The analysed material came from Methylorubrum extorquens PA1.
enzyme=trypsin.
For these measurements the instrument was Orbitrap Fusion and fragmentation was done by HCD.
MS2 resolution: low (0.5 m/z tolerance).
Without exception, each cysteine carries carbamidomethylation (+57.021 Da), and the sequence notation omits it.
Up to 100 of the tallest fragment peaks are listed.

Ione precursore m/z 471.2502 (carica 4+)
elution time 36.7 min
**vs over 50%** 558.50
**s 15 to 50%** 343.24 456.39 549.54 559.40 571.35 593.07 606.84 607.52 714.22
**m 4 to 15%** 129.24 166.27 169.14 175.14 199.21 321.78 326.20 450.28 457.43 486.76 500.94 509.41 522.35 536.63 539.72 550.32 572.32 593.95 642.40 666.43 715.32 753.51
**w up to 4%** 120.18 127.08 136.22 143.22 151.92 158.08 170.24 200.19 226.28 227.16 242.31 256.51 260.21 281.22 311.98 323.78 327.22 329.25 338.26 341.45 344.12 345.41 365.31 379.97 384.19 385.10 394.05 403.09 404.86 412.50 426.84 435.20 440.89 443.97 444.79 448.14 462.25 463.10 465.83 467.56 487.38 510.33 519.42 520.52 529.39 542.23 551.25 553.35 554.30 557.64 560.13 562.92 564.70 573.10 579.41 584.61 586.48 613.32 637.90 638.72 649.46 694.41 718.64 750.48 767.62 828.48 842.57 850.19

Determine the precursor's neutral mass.
Applying (m/z − 1.00728) × 4 yields 1880.972 Da.

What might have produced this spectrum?
RASGERETLDPVDLPAR
Match probability: 0.99

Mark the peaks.
175.14 = y(1), 343.24 = y(3), 456.39 = y(4), 457.43 = y(4) M+1, 500.94 = b(9)++, 558.50 = b(10)++, 571.35 = y(5), 572.32 = y(5) M+1, 606.84 = b(11)++, 613.32 = y(11)++, 714.22 = b(13)++, 750.48 = y(7)-NH3

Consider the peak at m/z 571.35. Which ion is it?
The peak at m/z 571.35 is assigned to y(5), which represents the last 5 residues (DLPAR), charge 1+.